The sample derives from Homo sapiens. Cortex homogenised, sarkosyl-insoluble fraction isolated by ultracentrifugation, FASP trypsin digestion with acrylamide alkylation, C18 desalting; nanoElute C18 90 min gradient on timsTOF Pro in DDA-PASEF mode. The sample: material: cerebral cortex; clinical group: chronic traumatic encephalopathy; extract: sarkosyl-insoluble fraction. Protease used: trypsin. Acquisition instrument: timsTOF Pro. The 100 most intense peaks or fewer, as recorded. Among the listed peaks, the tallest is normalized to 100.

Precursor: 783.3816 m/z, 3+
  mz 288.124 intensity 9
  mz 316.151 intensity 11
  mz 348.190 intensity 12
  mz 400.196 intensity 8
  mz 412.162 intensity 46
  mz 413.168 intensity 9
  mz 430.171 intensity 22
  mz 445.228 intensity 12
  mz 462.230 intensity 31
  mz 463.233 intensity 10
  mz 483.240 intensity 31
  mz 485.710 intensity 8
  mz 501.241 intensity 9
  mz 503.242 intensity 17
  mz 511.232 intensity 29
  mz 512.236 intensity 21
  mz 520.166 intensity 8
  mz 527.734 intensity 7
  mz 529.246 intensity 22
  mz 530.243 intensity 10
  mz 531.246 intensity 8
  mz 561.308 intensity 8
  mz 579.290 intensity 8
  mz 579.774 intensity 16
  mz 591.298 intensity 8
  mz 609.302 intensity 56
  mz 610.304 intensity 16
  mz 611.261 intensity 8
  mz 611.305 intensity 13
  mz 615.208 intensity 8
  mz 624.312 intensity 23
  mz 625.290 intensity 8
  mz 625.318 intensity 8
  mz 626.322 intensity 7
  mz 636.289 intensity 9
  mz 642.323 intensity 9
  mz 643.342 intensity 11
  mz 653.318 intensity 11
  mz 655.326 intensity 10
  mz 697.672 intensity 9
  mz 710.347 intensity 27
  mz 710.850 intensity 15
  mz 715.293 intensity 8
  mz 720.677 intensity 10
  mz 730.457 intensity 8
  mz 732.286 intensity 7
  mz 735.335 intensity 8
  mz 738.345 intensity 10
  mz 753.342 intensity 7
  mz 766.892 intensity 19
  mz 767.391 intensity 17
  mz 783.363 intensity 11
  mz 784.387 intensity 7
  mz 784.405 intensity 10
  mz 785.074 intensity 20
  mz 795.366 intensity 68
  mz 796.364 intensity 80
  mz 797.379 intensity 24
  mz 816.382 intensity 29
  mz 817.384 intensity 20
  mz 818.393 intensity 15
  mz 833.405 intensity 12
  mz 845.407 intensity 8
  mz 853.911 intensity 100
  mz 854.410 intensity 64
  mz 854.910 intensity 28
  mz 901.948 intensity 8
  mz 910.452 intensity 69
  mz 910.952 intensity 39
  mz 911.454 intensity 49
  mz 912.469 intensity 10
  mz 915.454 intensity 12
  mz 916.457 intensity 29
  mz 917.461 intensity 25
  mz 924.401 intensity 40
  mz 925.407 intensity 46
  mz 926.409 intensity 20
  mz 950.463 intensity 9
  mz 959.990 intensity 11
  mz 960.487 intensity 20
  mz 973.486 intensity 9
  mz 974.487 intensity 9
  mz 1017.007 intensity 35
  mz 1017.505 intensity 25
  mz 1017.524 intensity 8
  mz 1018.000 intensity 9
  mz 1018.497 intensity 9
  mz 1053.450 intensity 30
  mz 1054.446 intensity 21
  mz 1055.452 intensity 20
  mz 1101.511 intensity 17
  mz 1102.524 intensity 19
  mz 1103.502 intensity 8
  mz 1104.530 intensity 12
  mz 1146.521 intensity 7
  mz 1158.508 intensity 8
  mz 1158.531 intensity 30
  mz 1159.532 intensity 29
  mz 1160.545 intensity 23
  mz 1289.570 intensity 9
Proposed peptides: {"EWNVIC(pam)ITDVVYNHTAANSK": "confident"}
Modified residues: propionamide on C6; Explained intensity: 46%; Bonds covered: 10 of 19; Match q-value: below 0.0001; Protein: Glycogen debranching enzyme (AGL, P35573); Location: 207-226; Observed mass: 2347.123 Da; Order not fixed by the main ion series: E1-W2, T8-V10, Y12-A17, N18-S19
Fragment annotation: 853.911 -> y15^2+, 910.452 -> y16^2+, 854.410 -> y15^2+ 13C, 911.454 -> y16^2+ 13C2, 412.162 -> b3-H2O, 910.952 -> y16^2+ 13C, 1017.007 -> y18^2+, 511.232 -> b4-H2O, 816.382 -> b6, 854.910 -> y15^2+ 13C2, 710.347 -> y13^2+, 1017.505 -> y18^2+ 13C, 624.312 -> b5-H2O, 529.246 -> b4, 430.171 -> b3, 512.236 -> b4-H2O 13C, 960.487 -> y17^2+ 13C, 817.384 -> b6 13C, 766.892 -> y14^2+, 1101.511 -> b19^2+, 767.391 -> y14^2+ 13C, 503.242 -> y9^2+, 818.393 -> b6 13C2, 710.850 -> y13^2+ 13C, 348.190 -> y3, 1104.530 -> y10, 959.990 -> y17^2+, 316.151 -> internal-TDV, 1018.000 -> y18^2+ 13C2, 642.323 -> b5, 413.168 -> b3-H2O 13C, 1018.497 -> y18^2+ 13C3, 625.290 -> b5-NH3, 901.948 -> y16-NH3^2+, 625.318 -> b5-H2O 13C, 845.407 -> y15-NH3^2+, 400.196 -> internal-WNV